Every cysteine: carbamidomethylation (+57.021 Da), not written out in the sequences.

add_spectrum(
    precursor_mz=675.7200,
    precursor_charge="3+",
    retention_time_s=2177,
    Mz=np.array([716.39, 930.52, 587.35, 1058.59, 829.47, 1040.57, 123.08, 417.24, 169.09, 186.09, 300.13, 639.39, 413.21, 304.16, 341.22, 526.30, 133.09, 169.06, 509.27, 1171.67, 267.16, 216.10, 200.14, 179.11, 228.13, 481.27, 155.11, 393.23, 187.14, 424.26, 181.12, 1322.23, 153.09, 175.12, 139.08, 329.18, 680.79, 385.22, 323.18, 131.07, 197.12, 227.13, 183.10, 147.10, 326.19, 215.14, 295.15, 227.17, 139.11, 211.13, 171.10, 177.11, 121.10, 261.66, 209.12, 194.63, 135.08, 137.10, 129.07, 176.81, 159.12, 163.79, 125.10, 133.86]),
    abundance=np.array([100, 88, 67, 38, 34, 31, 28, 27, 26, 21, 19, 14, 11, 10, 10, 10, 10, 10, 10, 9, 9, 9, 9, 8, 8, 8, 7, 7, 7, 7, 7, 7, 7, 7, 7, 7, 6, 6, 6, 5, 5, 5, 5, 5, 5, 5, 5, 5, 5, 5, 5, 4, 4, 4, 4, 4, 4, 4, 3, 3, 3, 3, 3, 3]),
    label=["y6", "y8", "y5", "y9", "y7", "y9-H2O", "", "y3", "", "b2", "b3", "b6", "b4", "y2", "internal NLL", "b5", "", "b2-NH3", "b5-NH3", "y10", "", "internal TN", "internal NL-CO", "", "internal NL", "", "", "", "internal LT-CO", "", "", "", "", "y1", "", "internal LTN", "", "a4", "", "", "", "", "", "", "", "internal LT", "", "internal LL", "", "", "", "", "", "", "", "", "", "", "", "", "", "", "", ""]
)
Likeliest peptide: GQNLLLTNLQTIQ(deam)GILER - firm, 99%
Modifications: deamidation on Q13; Theoretical neutral mass: 2024.1266 Da; Precursor mass error: +5.7 ppm; Intensity explained: 70%; From protein: Nucleoprotein TPR (TPR, P12270); Organism: Homo sapiens

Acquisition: The sample was obtained from Homo sapiens. Sample conditions: run type: fraction series; strain: HEK293; material: cells; fraction: 15. Proteolysis: trypsin. Precursor fragmentation: HCD.